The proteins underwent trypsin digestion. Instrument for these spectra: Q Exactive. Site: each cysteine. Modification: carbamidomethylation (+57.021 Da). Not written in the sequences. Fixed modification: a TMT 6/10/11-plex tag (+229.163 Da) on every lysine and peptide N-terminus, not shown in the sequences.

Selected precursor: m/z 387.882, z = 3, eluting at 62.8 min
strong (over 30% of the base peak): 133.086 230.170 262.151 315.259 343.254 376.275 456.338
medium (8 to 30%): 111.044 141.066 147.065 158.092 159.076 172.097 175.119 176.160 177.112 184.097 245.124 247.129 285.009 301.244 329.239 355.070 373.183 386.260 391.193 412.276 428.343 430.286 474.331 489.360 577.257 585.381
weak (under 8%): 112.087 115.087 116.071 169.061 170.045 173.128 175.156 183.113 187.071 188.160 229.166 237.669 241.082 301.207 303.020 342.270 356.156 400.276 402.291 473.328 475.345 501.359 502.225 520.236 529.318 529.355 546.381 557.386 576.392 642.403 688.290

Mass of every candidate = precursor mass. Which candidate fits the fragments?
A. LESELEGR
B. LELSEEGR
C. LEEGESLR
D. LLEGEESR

Answer: D
Matched b and y ion counts: 2 for A, 4 for B, 2 for C and 9 for D.

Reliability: very high
Peak identities: 112.087 imm R-NH3, 158.092 y(1)-NH3+, 159.076 int EG-CO, 169.061 int EG-H2O, 175.119 y(1)+, 187.071 int EG, 230.170 cleaved tag, 245.124 y(2)-NH3+, 262.151 y(2)+, 315.259 a(1)+, 343.254 b(1)+, 373.183 y(3)-H2O+, 391.193 y(3)+, 428.343 a(2)+, 456.338 b(2)+, 502.225 y(4)-H2O+, 520.236 y(4)+, 557.386 a(3)+, 577.257 y(5)+, 585.381 b(3)+, 642.403 b(4)+, 688.290 y(6)-H2O+